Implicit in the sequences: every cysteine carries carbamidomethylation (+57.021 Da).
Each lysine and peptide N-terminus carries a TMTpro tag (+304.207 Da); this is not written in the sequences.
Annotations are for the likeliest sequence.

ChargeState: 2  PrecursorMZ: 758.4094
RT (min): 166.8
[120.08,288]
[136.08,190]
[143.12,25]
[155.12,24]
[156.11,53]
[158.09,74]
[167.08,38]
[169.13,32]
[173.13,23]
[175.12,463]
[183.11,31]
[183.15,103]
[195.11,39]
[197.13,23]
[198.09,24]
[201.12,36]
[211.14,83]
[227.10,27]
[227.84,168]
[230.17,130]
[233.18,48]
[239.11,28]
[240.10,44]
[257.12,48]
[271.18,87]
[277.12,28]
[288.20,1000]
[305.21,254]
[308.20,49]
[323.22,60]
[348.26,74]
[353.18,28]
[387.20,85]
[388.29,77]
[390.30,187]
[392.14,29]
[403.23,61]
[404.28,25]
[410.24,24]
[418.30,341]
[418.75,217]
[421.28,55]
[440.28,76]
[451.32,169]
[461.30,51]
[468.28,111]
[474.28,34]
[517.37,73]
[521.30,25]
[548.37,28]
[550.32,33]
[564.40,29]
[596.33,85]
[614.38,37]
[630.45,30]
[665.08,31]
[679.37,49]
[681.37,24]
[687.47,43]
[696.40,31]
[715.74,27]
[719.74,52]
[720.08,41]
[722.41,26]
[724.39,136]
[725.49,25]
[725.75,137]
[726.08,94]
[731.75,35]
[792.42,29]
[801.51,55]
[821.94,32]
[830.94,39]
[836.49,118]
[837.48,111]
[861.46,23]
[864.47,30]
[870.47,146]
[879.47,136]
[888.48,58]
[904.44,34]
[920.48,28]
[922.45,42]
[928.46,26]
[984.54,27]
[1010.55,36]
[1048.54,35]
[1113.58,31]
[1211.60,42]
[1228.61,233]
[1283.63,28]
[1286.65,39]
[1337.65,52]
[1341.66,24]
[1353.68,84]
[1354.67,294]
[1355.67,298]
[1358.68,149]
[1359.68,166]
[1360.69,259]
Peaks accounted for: [(120.08, "imm F"), (136.08, "imm Y"), (158.09, "y1-NH3"), (175.12, "y1"), (271.18, "y2-NH3"), (288.20, "y2"), (305.21, "cleaved tag"), (392.14, "internal FED"), (403.23, "y3"), (440.28, "a1"), (468.28, "b1"), (596.33, "b2"), (696.40, "a3"), (724.39, "b3"), (792.42, "y6"), (837.48, "b4"), (920.48, "y7"), (984.54, "b5"), (1048.54, "y8"), (1113.58, "b6"), (1211.60, "b7-NH3"), (1228.61, "b7")]
Hits:
1. YQQLFEDIR (99%)
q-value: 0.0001
Protein: DNA replication licensing factor MCM4 (MCM4, P33991)
Position in protein: 820-828
Order taken from the database: none

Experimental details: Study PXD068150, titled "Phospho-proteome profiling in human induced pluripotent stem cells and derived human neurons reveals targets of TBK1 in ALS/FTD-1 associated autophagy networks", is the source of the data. Material from Homo sapiens was analysed. The study identifies TBK1 phosphorylation targets linked to ALS/FTD by comparing isogenic induced pluripotent stem cell lines with different TBK1 genotypes, both as proliferating stem cells and as induced excitatory neurons. Samples were multiplexed with TMTpro 18-plex labels and analysed by phosphoproteomics normalised to protein abundance. Sample conditions: method: TMTpro 18-plex, Orbitrap HCD MS2. enzyme=trypsin. MS2 fragmentation method: HCD.